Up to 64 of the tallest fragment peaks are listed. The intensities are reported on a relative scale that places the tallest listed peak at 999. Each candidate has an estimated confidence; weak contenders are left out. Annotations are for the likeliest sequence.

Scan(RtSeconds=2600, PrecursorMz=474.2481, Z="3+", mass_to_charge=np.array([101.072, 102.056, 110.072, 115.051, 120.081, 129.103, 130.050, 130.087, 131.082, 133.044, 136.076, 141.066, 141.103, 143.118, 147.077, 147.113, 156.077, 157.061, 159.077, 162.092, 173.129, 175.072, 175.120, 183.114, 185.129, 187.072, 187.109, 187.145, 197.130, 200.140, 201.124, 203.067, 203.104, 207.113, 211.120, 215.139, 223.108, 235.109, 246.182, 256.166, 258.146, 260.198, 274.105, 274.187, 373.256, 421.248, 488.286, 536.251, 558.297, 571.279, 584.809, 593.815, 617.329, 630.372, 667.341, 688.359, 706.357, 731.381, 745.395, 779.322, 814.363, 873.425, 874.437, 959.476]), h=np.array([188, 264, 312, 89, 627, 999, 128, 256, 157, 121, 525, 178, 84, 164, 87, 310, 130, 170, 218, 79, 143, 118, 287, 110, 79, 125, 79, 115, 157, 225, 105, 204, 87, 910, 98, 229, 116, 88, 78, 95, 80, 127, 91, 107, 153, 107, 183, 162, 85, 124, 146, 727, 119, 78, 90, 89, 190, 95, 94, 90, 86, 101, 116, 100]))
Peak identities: 175.120 (y1 +R), 274.187 (y2 +V), 373.256 (y3 +V), 488.286 (y4 +D), 617.329 (y5 +E), 959.476 (y9), 558.297 (y10^2 +R), 593.815 (y11^2 +A), 667.341 (y12^2 +F), 235.109 (b2 +SF), 584.809 (y11-H2O^2), 207.113 (a2), 102.056 (immonium E), 120.081 (immonium F)
Possible identities:
  SFARPSGTEDVVR (0.99)
Modified residues: none; Monoisotopic mass: 1419.7106 Da; Precursor mass error: +8.3 ppm; Backbone bonds with an ion: 9 of 12; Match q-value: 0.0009; Protein match: Phosphoacetylglucosamine mutase (NEMVEDRAFT_v1g242391, A7S2H7); Neutral mass: 1419.722 Da; Order not fixed by the main ion series: P5-T8

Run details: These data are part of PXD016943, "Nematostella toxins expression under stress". Sample source (organism): Nematostella vectensis. The sample: material: whole polyps (3 females pooled); strain: North Carolina population; treatment: control (20 °C, normal conditions). The proteins underwent trypsin digestion. Instrument used: Q Exactive. Fragmentation used: HCD.